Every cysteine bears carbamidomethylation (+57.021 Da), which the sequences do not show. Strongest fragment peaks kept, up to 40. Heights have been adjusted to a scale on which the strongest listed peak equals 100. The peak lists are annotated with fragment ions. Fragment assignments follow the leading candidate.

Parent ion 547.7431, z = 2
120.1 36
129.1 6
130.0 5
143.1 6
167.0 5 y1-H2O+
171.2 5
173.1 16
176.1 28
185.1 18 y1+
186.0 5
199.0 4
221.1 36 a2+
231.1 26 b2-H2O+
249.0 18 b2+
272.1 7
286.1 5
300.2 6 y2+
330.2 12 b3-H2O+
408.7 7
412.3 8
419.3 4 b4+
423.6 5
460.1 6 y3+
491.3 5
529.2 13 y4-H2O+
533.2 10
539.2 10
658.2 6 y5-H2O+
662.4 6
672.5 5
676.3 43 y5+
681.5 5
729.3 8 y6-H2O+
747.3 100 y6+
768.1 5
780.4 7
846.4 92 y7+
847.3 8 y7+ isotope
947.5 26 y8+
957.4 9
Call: FTVAESCDR[Label:13C(6)15N(4)] [0.99]
Chemical formula: C38[13C]6H69N9[15N]4O17S | Theoretical neutral mass: 1093.4738 Da | Intensity explained: 68% | Backbone bonds with an ion: 7 of 8 | Species: Homo sapiens | Observed mass: 1093.472 Da

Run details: Origin (species): Homo sapiens. The sample: strain: HEK293 Flp-In T-REx; material: whole cell lysate; medium: SILAC DMEM high glucose with 10% dialyzed FBS; time: 72 h after siRNA transfection; silac mix: TRABD siRNA versus non-targeting siRNA. Digestion was done with trypsin. Acquired on Orbitrap Ascend with HCD. Fragment masses are of low resolution, good to about 0.5 m/z.